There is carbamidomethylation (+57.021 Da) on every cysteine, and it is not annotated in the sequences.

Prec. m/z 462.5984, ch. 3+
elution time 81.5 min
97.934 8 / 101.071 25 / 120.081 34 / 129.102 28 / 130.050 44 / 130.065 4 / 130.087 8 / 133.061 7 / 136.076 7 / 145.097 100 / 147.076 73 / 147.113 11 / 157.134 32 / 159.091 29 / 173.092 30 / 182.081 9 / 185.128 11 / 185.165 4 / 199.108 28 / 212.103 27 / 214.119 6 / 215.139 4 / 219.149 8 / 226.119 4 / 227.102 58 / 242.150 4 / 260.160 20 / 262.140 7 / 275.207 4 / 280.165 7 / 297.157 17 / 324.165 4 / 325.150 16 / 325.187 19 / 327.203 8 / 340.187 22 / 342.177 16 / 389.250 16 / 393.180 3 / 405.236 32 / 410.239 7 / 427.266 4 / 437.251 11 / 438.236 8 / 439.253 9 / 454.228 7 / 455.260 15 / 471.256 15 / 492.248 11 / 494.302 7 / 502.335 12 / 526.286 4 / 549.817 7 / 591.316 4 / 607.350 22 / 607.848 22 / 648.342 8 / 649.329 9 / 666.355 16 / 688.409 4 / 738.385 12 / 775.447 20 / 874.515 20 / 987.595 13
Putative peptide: TAPEIVSWLNKK
Est. probability: 0.99
Modifications: none; Calculated monoisotopic mass: 1384.7715 Da; Precursor mass error: +1.4 ppm; Bonds covered: 9 of 11; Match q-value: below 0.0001; Measured neutral mass: 1384.773 Da; Order taken from the database: T1-A2, P3-E4
Annotated peaks: y1-H2O at 129.102, y1-NH3 at 130.087, a2 at 145.097, y1 at 147.113, imm. W at 159.091, b2 at 173.092, a3 at 242.150, y2 at 275.207, internal PEI at 340.187, y3 at 389.250, y10 3+ at 405.236, internal PEIV at 439.253, y8 2+ at 494.302, y4 at 502.335, internal PEIVS at 526.286, y9-H2O 2+ at 549.817, y10 2+ at 607.350, y10 2+ iso1 at 607.848, y5 at 688.409, y6 at 775.447, y7 at 874.515, y8 at 987.595

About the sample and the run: Material from Nematostella vectensis was analysed. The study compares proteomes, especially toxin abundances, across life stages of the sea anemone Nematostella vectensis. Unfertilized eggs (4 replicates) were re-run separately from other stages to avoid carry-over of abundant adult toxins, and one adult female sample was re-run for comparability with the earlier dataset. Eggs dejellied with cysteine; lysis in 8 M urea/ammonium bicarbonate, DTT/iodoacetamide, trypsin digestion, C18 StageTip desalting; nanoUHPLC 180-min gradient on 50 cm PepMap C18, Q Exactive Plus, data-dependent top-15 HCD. Cleaved with trypsin. Fragment ions were generated by HCD.